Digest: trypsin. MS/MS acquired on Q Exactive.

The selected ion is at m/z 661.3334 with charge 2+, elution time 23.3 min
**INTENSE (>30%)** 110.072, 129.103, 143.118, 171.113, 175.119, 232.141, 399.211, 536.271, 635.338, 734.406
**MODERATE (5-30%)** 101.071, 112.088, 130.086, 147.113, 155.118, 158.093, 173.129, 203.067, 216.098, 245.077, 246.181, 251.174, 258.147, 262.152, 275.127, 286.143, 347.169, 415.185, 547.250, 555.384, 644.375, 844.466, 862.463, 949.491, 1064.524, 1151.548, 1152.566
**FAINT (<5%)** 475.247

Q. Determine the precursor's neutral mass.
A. M = (m/z − 1.00728) × 2 = 1320.652 Da.

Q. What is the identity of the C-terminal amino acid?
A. R (arginine).

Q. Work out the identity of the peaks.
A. y1 at 175.119 | y2 at 262.152 | y3 at 399.211 | y4 at 536.271 | y5 at 635.338 | y6 at 734.406 | y7 at 862.463 | y8 at 949.491 | y8^2 at 475.247 | y9 at 1064.524 | y10 at 1151.548 | b2 at 171.113 | b3 at 258.147 | y1-17 at 158.093 | y7-18 at 844.466 | a2 at 143.118 | int SD at 203.067 | int SQ at 216.098 | int HH at 275.127 | imm(Q) at 101.071 | imm(H) at 110.072 | imm(R-17) at 112.088

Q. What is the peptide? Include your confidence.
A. GLSDSQVVHHSR (very high, 99%)

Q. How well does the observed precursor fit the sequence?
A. Theory gives m/z 661.3340; the error is then -0.9 ppm.

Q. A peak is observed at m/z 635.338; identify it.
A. The ion observed at m/z 635.338 is y5. It represents the last 5 residues (VHHSR), charge 1+.